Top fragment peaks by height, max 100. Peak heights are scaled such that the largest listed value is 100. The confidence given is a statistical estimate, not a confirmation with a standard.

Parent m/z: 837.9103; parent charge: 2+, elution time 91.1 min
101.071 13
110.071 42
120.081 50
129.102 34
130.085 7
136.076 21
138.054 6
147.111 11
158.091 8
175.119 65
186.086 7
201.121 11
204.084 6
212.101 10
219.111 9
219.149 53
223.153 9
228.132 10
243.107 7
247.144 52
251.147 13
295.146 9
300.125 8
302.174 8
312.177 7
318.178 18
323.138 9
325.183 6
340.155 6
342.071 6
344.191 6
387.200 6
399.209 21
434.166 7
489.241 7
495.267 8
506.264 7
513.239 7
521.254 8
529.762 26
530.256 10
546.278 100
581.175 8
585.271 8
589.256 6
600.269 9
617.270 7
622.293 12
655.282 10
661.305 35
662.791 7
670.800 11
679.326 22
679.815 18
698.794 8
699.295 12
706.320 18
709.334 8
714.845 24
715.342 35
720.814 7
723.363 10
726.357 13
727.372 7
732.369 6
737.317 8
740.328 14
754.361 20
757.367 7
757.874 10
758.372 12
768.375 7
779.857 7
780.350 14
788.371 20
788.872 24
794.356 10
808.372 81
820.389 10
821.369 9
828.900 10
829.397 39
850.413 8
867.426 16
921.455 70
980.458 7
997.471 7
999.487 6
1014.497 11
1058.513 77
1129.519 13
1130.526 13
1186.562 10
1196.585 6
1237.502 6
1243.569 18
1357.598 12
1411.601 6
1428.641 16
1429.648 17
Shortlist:
- VFANGQHLFDFSHR (confidence 99%)
Monoisotopic mass: 1673.8063 Da
Precursor mass error: -0.1 ppm
Share of listed intensity explained: 64%
Cleavages seen: 13 of 13
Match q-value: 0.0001
From protein: Galectin-4 (Lgals4, Q8K419)
Position in protein: 290-303
Neutral mass: 1673.806 Da
Stretches of unproven order: none
Ion assignments: 546.28: y4 | 808.37: y6 | 1058.51: y8 | 921.46: y7 | 175.12: y1 | 219.15: a2 | 247.14: b2 | 120.08: F immonium | 110.07: H immonium | 829.40: precursor-NH3²⁺ | 715.34: y12²⁺ iso1 | 661.31: y5 | 529.76: y8²⁺ | 714.85: y12²⁺ | 788.87: y13²⁺ iso1 | 679.33: y11²⁺ | 399.21: y3 | 788.37: y13²⁺ | 754.36: b7 | 318.18: b3 | 706.32: y12-NH3²⁺ | 101.07: Q immonium | 622.29: y10²⁺ | 670.80: y11-NH3²⁺ | 1014.50: b9 | 828.90: precursor-H2O²⁺ | 1186.56: y9 | 600.27: b6-NH3 | 295.15: y2-NH3 | 219.11: int FA | 158.09: y1-NH3 | 850.41: b8-NH3 | 585.27: y9-NH3²⁺ | 521.25: y8-NH3²⁺ | 312.18: y2 | 779.86: y13-NH3²⁺ | 489.24: b5 | 243.11: int ANG | 186.09: int AN | 997.47: b9-NH3

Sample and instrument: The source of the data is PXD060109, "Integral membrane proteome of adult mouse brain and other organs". The sample was prepared from Mus musculus. The sample: genotype: wild type; material: intestine; extract: integral membrane fraction (carbonate-extracted); time: adult. The digesting enzyme was trypsin.